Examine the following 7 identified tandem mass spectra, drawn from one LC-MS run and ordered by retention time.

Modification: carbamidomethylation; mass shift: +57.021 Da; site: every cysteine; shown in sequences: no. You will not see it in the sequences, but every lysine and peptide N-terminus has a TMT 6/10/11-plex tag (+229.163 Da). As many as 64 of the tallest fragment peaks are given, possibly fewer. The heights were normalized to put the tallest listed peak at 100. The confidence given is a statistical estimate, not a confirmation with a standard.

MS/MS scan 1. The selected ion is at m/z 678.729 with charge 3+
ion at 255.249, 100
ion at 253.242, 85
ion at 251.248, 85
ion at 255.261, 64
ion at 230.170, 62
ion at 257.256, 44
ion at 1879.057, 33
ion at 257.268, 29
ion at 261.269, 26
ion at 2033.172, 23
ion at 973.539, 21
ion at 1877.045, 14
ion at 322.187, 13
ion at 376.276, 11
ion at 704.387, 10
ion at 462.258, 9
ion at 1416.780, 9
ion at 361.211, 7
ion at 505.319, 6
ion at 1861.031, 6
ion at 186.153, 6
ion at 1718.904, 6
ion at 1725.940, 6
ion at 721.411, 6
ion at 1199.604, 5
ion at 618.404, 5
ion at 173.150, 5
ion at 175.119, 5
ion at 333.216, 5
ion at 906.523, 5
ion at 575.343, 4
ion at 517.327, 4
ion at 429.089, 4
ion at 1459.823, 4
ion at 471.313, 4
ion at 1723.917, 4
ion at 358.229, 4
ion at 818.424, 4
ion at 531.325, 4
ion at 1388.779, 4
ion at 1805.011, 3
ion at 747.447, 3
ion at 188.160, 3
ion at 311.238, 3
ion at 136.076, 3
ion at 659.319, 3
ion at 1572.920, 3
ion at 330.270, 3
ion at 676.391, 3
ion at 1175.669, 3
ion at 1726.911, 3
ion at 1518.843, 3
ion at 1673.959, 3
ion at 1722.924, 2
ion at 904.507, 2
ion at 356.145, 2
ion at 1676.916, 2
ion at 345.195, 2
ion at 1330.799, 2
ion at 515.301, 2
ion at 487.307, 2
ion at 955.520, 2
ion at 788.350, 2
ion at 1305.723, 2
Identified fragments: 376.276 = y1+ +K | 505.319 = y2+ +E | 618.404 = y3+ +L | 747.447 = y4+ +E | 973.539 = y6+ +PE | 1330.799 = y7+ +K | 1572.920 = y9+ +IE | 1673.959 = y10+ +T | 361.211 = b1+ +M | 462.258 = b2+ +T | 575.343 = b3+ +I | 704.387 = b4+ +E | 531.325 = b5++ +K | 1416.780 = b8+ +PEE | 487.307 = y2-H2O+ | 333.216 = a1+ | 676.391 = a4+ | 1388.779 = a8+ | 230.170 = tag ion
Sequence: MTIEKPEELEK (high)
Theoretical neutral mass: 2033.1687 Da
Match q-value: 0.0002
Species: Cyprinodon variegatus
Observed mass: 2033.165 Da
Residues the ladder does not order: P6-E7

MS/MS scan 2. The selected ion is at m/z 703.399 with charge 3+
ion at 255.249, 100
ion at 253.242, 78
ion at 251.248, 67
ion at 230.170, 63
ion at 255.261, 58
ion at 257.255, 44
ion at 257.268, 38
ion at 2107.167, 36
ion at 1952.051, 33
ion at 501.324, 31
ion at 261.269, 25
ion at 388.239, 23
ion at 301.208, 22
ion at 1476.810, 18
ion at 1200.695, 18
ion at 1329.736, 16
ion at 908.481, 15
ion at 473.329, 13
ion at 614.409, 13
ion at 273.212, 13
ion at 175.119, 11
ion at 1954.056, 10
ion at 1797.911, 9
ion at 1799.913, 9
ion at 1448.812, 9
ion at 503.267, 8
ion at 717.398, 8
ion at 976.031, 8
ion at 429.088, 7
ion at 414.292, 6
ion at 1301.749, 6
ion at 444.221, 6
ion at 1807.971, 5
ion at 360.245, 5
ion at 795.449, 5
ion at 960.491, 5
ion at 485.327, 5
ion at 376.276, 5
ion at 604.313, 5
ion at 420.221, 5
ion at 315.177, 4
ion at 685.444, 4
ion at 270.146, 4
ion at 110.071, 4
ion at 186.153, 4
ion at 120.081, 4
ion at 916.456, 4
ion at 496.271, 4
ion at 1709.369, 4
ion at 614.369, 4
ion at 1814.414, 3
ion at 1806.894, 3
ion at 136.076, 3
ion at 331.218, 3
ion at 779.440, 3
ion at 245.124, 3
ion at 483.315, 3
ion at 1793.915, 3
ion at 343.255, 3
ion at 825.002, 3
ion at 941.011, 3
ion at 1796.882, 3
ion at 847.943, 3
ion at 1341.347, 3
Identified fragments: 175.119 = y1+ +R | 420.221 = y4+ +GTS | 779.440 = y7+ +FLV | 908.481 = y8+ +E | 847.943 = y14++ | 1807.971 = y15+ +L | 301.208 = b1+ +A | 414.292 = b2+ +L | 485.327 = b3+ +A | 614.369 = b4+ +E | 1200.695 = b8+ | 1329.736 = b9+ +E | 1476.810 = b10+ +F | 795.449 = b11++ +L | 245.124 = y2-NH3+ | 273.212 = a1+ | 1301.749 = a9+ | 1448.812 = a10+ | 120.081 = immonium F | 230.170 = tag ion
Sequence: ALAEGKGDEFLVGTSR (very high)
Theoretical neutral mass: 2107.1679 Da
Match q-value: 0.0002
Observed mass: 2107.175 Da
Residues the ladder does not order: G5-D8, G13-S15

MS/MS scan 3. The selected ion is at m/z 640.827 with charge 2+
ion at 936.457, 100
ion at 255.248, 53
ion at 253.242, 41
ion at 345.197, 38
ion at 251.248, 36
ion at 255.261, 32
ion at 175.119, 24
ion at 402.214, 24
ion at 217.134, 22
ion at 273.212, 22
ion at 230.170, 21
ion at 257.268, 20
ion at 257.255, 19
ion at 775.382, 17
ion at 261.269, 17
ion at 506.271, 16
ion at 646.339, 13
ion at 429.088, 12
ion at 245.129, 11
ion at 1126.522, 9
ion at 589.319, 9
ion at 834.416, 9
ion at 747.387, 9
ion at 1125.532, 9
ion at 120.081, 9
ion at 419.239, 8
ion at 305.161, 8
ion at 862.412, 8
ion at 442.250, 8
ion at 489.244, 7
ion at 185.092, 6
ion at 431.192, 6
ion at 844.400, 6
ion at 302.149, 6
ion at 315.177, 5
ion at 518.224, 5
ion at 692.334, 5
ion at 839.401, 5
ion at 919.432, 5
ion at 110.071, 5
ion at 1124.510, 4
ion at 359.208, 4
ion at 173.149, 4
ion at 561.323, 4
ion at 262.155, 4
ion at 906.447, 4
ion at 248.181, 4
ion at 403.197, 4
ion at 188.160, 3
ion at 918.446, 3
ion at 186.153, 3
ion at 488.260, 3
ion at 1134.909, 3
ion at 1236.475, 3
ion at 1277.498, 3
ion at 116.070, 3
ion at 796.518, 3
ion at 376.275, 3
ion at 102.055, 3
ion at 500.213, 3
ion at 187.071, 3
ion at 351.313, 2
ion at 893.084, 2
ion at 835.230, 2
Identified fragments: 175.119 = y1+ +R | 419.239 = y3+ +PF | 506.271 = y4+ +S | 692.334 = y6+ +GE | 839.401 = y7+ +F | 936.457 = y8+ +P | 345.197 = b1+ +D | 442.250 = b2+ +P | 589.319 = b3+ +F | 646.339 = b4+ +G | 775.382 = b5+ +E | 862.412 = b6+ +S | 305.161 = y2-NH3+ | 402.214 = y3-NH3+ | 488.260 = y4-H2O+ | 489.244 = y4-NH3+ | 245.129 = y4-NH3++ | 918.446 = y8-H2O+ | 919.432 = y8-NH3+ | 844.400 = b6-H2O+ | 561.323 = a3+ | 747.387 = a5+ | 834.416 = a6+ | 185.092 = SP internal | 187.071 = GE internal | 302.149 = PFG internal | 431.192 = PFGE internal | 518.224 = PFGES internal | 102.055 = immonium E | 120.081 = immonium F | 230.170 = tag ion
Sequence: DPFGESPFR (very high)
Theoretical neutral mass: 1279.6400 Da
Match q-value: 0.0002
Observed mass: 1279.639 Da
Residues the ladder does not order: P7-F8

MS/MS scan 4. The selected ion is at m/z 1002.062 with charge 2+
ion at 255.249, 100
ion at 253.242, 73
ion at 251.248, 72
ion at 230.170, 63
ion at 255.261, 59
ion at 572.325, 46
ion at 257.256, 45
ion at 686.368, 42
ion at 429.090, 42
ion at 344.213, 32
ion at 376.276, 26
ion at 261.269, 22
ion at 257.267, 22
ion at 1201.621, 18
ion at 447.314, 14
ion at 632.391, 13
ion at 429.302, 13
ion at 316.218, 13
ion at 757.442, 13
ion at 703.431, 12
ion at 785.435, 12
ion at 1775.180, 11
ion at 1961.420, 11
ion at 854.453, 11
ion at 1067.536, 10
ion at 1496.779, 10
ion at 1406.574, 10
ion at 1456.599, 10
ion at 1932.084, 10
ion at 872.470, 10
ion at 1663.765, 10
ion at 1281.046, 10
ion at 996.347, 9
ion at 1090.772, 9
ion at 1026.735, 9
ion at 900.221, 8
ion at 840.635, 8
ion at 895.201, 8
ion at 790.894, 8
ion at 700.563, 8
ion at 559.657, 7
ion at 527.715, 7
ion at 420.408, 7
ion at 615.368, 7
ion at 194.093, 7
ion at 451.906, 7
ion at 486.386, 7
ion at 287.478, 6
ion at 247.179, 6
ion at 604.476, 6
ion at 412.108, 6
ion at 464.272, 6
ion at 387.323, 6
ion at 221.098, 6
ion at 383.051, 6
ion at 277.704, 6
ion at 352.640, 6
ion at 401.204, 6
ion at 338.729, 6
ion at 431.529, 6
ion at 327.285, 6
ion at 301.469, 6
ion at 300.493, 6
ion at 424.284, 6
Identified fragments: 376.276 = y1+ +K | 447.314 = y2+ +A | 632.391 = y4+ +NA | 703.431 = y5+ +A | 344.213 = b1+ +N | 572.325 = b3+ +ID | 686.368 = b4+ +N | 785.435 = b5+ +V | 872.470 = b6+ +S | 1201.621 = b9+ +LTD | 615.368 = y4-NH3+ | 854.453 = b6-H2O+ | 316.218 = a1+ | 429.302 = a2+ | 757.442 = a5+ | 230.170 = tag ion
Sequence: NIDNVSLTDVANAAK (very high)
Theoretical neutral mass: 2002.1101 Da
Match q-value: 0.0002
Species: Cyprinodon variegatus
Observed mass: 2002.109 Da
Residues the ladder does not order: I2-D3, L7-D9, N12-A13

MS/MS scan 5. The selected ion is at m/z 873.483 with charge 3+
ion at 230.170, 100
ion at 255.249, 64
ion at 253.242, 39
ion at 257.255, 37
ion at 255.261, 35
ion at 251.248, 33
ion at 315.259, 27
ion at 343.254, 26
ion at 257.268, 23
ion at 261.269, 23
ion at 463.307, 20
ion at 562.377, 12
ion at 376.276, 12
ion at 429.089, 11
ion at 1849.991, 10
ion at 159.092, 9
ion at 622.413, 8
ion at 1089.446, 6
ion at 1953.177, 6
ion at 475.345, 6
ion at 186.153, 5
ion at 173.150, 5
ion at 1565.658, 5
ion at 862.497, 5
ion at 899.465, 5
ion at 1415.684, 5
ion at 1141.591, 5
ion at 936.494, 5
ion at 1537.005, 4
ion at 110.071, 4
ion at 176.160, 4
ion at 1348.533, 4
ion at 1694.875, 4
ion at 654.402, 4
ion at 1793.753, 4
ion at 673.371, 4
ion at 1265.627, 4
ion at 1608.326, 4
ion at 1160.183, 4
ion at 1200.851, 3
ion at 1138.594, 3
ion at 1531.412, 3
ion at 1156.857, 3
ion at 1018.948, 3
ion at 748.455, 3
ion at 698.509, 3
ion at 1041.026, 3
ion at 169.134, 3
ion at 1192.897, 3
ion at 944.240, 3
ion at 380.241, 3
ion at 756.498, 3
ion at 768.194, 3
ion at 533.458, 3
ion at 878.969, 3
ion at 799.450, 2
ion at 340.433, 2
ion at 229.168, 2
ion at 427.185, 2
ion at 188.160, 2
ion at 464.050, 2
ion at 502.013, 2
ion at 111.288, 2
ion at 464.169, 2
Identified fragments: 376.276 = y1+ +K | 463.307 = y2+ +S | 562.377 = y3+ +V | 748.455 = y4+ +W | 862.497 = y5+ +N | 1849.991 = y12+ | 1138.594 = y16++ | 343.254 = b1+ +I | 654.402 = b4+ +PVD | 878.969 = b12++ | 315.259 = a1+ | 427.185 = PVDD internal | 899.465 = PVDDKD internal | 159.092 = immonium W | 230.170 = tag ion
Sequence: IPVDDKDLEGTDNWVSK (very high)
Theoretical neutral mass: 2617.4208 Da
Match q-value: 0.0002
Species: Cyprinodon variegatus
Observed mass: 2617.427 Da
Residues the ladder does not order: P2-D4, K6-D12

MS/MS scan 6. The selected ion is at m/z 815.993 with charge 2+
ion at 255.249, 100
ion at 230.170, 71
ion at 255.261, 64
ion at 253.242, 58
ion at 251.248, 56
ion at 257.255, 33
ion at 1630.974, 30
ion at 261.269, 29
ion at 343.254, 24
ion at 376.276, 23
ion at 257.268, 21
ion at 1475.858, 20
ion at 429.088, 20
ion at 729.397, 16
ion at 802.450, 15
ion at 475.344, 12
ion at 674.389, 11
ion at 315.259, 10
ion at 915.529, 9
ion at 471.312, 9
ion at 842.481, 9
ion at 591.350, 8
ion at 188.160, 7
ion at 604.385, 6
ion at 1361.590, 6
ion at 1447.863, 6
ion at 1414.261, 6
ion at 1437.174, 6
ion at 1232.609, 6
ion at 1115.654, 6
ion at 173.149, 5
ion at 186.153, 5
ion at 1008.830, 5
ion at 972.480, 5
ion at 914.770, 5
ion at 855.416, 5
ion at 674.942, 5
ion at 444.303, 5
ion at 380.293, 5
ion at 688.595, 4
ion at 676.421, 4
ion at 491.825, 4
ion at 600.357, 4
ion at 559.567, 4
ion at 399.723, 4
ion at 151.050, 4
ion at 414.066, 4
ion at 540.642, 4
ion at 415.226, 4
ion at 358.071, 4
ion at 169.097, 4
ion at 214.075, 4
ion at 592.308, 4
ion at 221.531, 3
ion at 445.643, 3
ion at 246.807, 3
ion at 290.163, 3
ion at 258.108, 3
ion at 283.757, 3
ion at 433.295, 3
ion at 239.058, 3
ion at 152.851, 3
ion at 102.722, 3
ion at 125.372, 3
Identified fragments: 376.276 = y1+ +K | 475.344 = y2+ +V | 676.421 = y4+ +NS | 343.254 = b1+ +L | 471.312 = b2+ +Q | 600.357 = b3+ +E | 729.397 = b4+ +E | 842.481 = b5+ +I | 315.259 = a1+ | 1630.974 = prec+ | 230.170 = tag ion
Sequence: LQEEILNSVK (high)
Theoretical neutral mass: 1629.9707 Da
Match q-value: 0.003
Species: Cyprinodon variegatus
Observed mass: 1629.971 Da
Residues the ladder does not order: N7-S8
Another precursor seems to contribute: LTTEQLLEVK (2+), giving 444.303 = b2+ | 604.385 = y3+ | 674.389 = b4+ | 802.450 = b5+ | 915.529 = b6+

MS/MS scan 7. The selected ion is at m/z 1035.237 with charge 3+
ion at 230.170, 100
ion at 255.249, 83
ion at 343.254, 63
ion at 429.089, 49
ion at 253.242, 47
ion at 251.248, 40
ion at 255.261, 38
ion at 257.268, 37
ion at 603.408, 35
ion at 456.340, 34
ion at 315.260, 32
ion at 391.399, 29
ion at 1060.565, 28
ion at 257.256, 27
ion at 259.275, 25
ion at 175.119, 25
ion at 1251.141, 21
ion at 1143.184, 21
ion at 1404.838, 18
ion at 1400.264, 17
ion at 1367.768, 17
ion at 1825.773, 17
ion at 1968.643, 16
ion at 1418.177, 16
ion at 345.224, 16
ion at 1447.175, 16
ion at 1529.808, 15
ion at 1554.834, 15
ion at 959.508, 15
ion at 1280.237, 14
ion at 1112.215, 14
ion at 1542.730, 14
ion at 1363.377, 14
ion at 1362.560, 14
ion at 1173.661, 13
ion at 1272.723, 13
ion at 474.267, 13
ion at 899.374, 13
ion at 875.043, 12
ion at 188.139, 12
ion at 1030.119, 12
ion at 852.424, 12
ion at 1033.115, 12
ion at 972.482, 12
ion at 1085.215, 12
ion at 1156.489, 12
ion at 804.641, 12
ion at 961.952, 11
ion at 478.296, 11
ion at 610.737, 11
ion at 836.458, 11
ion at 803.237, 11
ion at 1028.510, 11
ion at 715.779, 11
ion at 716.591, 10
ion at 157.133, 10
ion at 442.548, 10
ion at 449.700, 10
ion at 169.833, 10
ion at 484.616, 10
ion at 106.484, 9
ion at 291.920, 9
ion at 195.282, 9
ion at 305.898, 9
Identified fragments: 175.119 = y1+ +R | 345.224 = y3+ +AV | 474.267 = y4+ +E | 959.508 = y9+ | 1060.565 = y10+ +T | 1173.661 = y11+ +I | 1272.723 = y12+ +V | 1529.808 = y14+ +QE | 1251.141 = y21++ | 343.254 = b1+ +I | 456.340 = b2+ +I | 603.408 = b3+ +F | 315.260 = a1+ | 230.170 = tag ion
Sequence: IIFPASEDKDQEVITVVGTEEAVR (high)
Theoretical neutral mass: 3102.6854 Da
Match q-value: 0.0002
Species: Cyprinodon variegatus
Observed mass: 3102.689 Da
Residues the ladder does not order: P4-D10, Q11-E12, V16-E20, A22-V23

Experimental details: The sample was prepared from Cyprinodon variegatus. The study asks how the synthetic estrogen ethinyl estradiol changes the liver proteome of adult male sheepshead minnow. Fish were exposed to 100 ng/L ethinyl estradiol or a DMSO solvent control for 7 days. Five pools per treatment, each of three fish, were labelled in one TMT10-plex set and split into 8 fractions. Liver proteins extracted in urea/thiourea/CHAPS by sonication, acetone precipitated, trypsin digested, TMT10-plex labelled, pooled, high-pH reversed-phase fractionated into 8 fractions; nanoLC (EASY-nLC) ESI-MS/MS on LTQ Orbitrap Elite. Sample details: run type: fraction series; material: liver; sex: male; TMT mix: 5 ethinyl estradiol 100 ng/L pools and 5 solvent control (DMSO) pools; time: 7 days exposure. Digestion was done with trypsin. Mass spectrometer: LTQ Orbitrap Elite.